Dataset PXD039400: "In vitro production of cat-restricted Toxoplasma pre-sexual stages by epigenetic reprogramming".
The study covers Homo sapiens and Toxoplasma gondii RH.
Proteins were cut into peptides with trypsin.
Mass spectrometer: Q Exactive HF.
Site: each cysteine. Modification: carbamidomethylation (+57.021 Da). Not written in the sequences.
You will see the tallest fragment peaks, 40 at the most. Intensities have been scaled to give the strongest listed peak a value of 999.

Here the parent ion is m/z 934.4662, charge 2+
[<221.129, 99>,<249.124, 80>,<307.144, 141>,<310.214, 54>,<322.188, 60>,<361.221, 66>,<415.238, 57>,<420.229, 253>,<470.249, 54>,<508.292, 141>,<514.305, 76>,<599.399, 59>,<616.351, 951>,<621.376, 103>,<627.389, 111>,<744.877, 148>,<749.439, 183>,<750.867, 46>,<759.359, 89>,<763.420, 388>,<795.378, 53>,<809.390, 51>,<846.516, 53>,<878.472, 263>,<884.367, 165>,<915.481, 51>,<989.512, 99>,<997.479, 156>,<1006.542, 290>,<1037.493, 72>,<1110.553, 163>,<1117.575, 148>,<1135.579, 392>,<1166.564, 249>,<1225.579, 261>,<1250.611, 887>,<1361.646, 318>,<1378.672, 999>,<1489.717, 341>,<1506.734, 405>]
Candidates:
1) TFLQQDEQEQLFVSR: secure, 99%
Chemical formula: C82H126N22O28 | Calculated monoisotopic mass: 1866.9112 Da | Explained intensity: 58% | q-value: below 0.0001 | Organism: Toxoplasma gondii | Precursor neutral mass: 1866.918 Da
What each peak is: 1378.67 [y11], 1250.61 [y10], 1506.73 [y12], 1135.58 [y9], 1489.72 [b12-H2O], 1361.65 [y11-NH3], 1006.54 [y8], 878.47 [y7], 749.44 [y6], 744.88 [y12-H2O++], 1117.58 [y9-H2O], 508.29 [y4], 621.38 [y5], 989.51 [y8-NH3], 221.13 [a2], 249.12 [b2], 361.22 [y3]